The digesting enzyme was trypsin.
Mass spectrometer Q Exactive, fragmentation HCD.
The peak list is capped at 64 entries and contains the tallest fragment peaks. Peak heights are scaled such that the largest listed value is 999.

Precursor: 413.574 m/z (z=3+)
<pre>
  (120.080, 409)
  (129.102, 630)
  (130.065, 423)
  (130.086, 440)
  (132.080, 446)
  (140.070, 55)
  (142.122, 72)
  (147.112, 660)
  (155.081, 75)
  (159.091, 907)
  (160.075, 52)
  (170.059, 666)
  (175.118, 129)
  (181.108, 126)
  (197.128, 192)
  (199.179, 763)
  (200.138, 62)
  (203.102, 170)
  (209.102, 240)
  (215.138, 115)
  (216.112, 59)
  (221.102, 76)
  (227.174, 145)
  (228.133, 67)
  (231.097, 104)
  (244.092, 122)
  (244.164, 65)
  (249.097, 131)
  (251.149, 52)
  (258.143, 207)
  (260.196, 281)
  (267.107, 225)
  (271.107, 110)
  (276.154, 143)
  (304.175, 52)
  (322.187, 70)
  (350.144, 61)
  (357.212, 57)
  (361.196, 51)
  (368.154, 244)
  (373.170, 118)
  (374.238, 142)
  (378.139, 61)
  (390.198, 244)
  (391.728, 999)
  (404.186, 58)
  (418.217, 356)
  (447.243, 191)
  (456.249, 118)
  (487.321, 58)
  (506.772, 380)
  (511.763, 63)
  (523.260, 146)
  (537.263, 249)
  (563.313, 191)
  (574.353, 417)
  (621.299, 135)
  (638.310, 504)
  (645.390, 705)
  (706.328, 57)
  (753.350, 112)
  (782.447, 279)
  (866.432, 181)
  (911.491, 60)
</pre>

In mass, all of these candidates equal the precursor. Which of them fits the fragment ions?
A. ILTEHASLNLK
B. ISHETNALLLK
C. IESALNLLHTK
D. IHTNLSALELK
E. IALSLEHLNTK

Select A (ILTEHASLNLK). b and y ions matched to peaks: 14 for A, 5 for B, 2 for C, 4 for D and 2 for E.

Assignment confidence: 99%
Ion assignments: 129.102 -> y1-H2O, 130.086 -> y1-NH3, 147.112 -> y1, 181.108 -> HA-CO internal, 197.128 -> LT-H2O internal, 199.179 -> a2, 200.138 -> LN-CO internal, 203.102 -> TE-CO internal, 209.102 -> HA internal, 215.138 -> LT internal, 227.174 -> b2, 228.133 -> LN internal, 231.097 -> TE internal, 244.164 -> y4²⁺, 249.097 -> EH-H2O internal, 260.196 -> y2, 267.107 -> EH internal, 350.144 -> TEH-H2O internal, 357.212 -> y3-NH3, 368.154 -> TEH internal, 374.238 -> y3, 391.728 -> y7²⁺, 447.243 -> y8-H2O²⁺, 456.249 -> y8²⁺, 487.321 -> y4, 506.772 -> y9²⁺, 563.313 -> y10²⁺, 574.353 -> y5, 645.390 -> y6, 782.447 -> y7, 911.491 -> y8